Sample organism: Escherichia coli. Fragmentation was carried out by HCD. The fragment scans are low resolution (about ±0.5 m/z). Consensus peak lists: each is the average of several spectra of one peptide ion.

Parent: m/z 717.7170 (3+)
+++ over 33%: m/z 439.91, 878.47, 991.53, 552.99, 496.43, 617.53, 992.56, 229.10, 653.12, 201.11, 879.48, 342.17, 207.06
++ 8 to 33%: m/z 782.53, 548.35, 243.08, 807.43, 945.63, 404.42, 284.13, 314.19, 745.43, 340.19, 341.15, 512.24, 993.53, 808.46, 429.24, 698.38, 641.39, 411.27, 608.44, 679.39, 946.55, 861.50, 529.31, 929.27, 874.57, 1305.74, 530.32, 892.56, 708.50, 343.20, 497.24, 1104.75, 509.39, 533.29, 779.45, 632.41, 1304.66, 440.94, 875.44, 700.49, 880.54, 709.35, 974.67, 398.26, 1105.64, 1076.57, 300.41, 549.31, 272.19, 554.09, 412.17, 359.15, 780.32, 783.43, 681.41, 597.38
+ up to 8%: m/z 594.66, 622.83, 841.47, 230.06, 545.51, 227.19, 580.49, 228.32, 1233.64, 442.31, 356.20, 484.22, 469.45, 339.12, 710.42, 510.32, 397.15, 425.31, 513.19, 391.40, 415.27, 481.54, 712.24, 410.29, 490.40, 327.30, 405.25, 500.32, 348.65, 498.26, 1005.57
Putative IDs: {"VPSNPIAQALLEALGEPMLST": "very high"}
Elemental formula: C95H159N23O31S; Calculated monoisotopic mass: 2150.1293 Da; Matched intensity: 48%; Bonds covered: 11 of 20; Organism: Escherichia coli; Order not shown by the fragments: V1-S3, P5-A7, L14-E16, P17-L19, S20-T21
What each peak is:
439.91 → b9²⁺
878.47 → b9
991.53 → b10
552.99 → b11²⁺
496.43 → b10²⁺
617.53 → b12²⁺
992.56 → b10 M+1
653.12 → b13²⁺
879.48 → b9 M+1
207.06 → y2
548.35 → y5
807.43 → b8
284.13 → b3
808.46 → b8 M+1
608.44 → b12-H2O²⁺ or b6
679.39 → b7
1104.75 → b11
779.45 → a8
1304.66 → b13
700.49 → b14-H2O²⁺
398.26 → b4
1105.64 → b11 M+1
549.31 → y5 M+1
1233.64 → b12